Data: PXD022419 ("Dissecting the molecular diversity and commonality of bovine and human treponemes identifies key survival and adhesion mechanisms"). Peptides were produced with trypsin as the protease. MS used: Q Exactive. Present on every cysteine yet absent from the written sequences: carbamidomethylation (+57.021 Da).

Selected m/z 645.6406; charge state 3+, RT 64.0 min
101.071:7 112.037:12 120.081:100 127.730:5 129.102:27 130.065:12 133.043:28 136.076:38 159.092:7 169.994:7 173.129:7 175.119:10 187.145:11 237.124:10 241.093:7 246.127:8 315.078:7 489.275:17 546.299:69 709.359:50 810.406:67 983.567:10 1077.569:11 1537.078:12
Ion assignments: {"175.119": "y1", "489.275": "y5", "546.299": "y6", "709.359": "y7", "810.406": "y8", "120.081": "imm F", "133.043": "imm C(cam)", "136.076": "imm Y"}
Peptide: GNCISFEGFITYGGLSGR
Probability correct: 90%
Molecular formula: C85H127N23O27S
Monoisotopic mass: 1933.8992 Da
Mass error: +0.4 ppm
Intensity explained: 70%
Bond coverage: 5 of 17
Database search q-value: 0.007
Measured neutral mass: 1933.900 Da
Order not fixed by the main ion series: G1-I10, G14-G17